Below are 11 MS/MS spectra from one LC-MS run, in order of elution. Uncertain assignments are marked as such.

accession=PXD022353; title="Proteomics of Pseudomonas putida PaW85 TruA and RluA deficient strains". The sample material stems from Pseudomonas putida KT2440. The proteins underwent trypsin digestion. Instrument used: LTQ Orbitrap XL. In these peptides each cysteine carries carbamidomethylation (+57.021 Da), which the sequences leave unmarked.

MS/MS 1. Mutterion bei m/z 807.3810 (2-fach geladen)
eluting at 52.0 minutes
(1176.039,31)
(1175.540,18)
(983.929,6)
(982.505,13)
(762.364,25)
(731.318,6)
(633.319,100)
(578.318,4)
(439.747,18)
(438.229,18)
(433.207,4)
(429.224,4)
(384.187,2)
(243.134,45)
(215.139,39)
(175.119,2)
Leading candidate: no peptide assigned

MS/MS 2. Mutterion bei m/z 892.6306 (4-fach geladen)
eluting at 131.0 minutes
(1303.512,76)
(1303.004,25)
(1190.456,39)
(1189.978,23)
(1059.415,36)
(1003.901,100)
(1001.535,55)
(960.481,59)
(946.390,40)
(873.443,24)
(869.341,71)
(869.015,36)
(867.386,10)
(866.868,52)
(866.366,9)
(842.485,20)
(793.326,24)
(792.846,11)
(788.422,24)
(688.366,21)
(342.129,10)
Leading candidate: MKVSLEANSPEDEQDCFSDNTHYSHFYDAK with an M+3 precursor - 85%
Formula: C152H218N40O56S2
Theoretical neutral mass: 3563.4882 Da
Assigned peaks:
y7	867.386
y13^2	792.846
y14^2	866.366
y15^2	946.390
y16^2	1003.901
y19^2	1189.978
y21^2	1303.004
y21^3	869.015
b6	688.366
b8	873.443
b9	960.481
y17-17^2	1059.415
internal-PED	342.129
y14^2 M+1	866.868
y21^2 M+1	1303.512

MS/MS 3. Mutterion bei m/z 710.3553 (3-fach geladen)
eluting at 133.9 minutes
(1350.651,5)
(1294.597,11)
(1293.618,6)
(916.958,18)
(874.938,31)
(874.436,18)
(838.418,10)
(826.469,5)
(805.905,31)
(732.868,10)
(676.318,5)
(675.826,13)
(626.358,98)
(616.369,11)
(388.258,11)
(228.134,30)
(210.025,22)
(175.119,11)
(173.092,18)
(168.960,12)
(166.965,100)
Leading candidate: TASTGVFLGCSGYSLPPKER with an M+2 precursor - 90%
Formula: C93H147N25O30S
Theoretical neutral mass: 2126.0466 Da
Assigned peaks:
y1	175.119
y5	626.358
y7	826.469
y11	1293.618
y12	1350.651
y12^2	675.826
y14^2	805.905
b2	173.092
y16-18^2	874.938

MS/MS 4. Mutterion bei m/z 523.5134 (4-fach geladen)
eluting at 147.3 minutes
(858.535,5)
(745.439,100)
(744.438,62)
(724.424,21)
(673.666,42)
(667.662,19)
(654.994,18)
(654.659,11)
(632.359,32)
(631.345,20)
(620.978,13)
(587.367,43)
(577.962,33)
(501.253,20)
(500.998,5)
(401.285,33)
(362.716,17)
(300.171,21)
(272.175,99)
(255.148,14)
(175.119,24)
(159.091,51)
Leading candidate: AGTEWLRDHNADHWLLR with an M+1 precursor - 98%
Formula: C93H136N30O26
Theoretical neutral mass: 2089.0242 Da
Assigned peaks:
y1	175.119
y3	401.285
y4	587.367
y5	724.424
y5^2	362.716
y13^3	577.962
y14^3	620.978
y15^3	654.659
y16^3	673.666
internal-WL-28	272.175
internal-WL	300.171
imm(W)	159.091
y15^3 M+1	654.994

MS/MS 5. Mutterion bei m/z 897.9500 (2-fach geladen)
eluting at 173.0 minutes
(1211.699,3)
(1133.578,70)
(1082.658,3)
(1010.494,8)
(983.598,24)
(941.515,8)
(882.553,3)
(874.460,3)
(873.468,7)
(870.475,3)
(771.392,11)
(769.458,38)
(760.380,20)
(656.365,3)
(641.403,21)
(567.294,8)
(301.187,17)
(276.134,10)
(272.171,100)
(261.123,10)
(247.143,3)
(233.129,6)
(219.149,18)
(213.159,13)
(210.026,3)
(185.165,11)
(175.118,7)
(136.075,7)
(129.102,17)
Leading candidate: FVESYDIAVN[+0.9840]LGVDPR - 90%
Formula: C81H123N19O27
Theoretical neutral mass: 1793.8836 Da
Mass error: +1.0 ppm
Assigned peaks:
y1	175.118
y2	272.171
y6	656.365
y7	771.392
y8	870.475
y9	941.515
b2	247.143
a2	219.149
imm(Y)	136.075

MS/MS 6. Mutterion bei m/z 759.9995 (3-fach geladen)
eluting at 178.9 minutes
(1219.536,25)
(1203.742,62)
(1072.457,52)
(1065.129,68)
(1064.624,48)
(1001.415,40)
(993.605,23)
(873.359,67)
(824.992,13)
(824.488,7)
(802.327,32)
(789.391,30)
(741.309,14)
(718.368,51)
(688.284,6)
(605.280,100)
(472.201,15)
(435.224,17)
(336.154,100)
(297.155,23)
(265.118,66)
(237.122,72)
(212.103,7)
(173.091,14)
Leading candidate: NPNDIELMMFAQANSEHCR with an M+1 precursor - 98%
Formula: C93H145N29O32S3
Theoretical neutral mass: 2275.9773 Da
Assigned peaks:
y3	472.201
y5	688.284
y6	802.327
y7	873.359
y8	1001.415
y9	1072.457
y10	1219.536
y12^2	741.309
b2	212.103

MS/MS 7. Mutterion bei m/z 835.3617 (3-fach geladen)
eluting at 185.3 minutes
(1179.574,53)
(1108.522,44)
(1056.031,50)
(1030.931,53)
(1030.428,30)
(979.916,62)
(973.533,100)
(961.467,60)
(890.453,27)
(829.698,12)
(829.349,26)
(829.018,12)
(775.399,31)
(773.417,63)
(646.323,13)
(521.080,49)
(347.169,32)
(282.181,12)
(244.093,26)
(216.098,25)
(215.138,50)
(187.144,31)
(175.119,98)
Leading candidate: QDSLTGDYYDCSAHMLWIGDR with an M+1 precursor - 90%
Formula: C107H155N29O37S2
Theoretical neutral mass: 2502.0580 Da
Assigned peaks:
y1	175.119
y3	347.169
y5	646.323
y7	890.453
y16^2	979.916
y17^2	1030.428
b2	244.093
a2	216.098
precursor-18^3	829.018
precursor-17^3	829.349
y17^2 M+1	1030.931

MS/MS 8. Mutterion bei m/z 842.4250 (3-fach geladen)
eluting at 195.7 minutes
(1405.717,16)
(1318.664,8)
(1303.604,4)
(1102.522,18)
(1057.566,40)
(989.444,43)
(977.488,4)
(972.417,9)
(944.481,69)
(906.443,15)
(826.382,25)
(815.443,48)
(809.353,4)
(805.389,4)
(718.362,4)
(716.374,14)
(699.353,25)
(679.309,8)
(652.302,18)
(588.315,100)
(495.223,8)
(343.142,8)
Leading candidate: QGGAH[+15.9949]EVFYISGGFLEVQPNMVK with an M+2 precursor - 55%
Assigned peaks:
y5	588.315
y6	716.374
y7	815.443
y8	944.481
y9	1057.566
y12	1318.664
y13	1405.717
y6-17	699.353
y16-17^2	906.443
internal-PNM	343.142

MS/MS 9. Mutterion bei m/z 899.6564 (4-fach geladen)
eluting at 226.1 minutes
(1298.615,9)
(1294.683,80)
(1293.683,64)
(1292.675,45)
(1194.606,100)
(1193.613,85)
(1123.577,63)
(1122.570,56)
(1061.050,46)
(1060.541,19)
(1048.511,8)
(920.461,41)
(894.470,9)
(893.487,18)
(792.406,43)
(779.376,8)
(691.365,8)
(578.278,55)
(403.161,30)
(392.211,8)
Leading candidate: QQYMFSMLSTDEVNQMYAQSYQQTLGEASSK with an M+2 precursor - 55%
Assigned peaks:
y4	392.211
y6	578.278
y7	691.365
y8	792.406
y9	920.461
y10	1048.511
y12	1298.615
b3-17	403.161

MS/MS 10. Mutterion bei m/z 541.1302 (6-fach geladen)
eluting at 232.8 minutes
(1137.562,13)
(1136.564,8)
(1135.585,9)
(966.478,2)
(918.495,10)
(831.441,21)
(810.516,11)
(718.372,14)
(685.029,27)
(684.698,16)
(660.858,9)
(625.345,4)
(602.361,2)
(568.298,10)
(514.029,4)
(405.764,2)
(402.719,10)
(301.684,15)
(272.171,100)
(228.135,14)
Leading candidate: IVDFGAFVNILPGKDGLVHISMLSDARVEK with an M+1 precursor - 50%
Assigned peaks:
y5	602.361
y5^2	301.684
y7^2	402.719
y10	1135.585
y10^2	568.298
y19^3	684.698
b8-18	831.441
y19^3 M+1	685.029

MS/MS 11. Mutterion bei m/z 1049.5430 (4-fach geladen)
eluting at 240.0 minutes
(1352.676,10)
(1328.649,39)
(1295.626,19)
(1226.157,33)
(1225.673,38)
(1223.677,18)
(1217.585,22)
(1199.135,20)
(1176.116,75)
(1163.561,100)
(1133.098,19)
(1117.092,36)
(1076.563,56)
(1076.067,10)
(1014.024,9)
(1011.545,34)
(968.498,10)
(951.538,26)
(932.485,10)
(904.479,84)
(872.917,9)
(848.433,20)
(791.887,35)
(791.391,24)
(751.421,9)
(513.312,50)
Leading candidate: VLVCDPLRQAAEGGDYVSLETILQQCDVISLHTPLQR with an M+1 precursor - 90%
Formula: C181H297N51O59S2
Theoretical neutral mass: 4193.1249 Da
Assigned peaks:
y4	513.312
y6	751.421
y8	951.538
y15^2	904.479
y17^2	1011.545
y18^2	1076.067
y20^2	1176.116
y21^2	1225.673
b11	1223.677
b12	1352.676
b15^2	791.391
b16^2	872.917
b15^2 M+1	791.887
y18^2 M+1	1076.563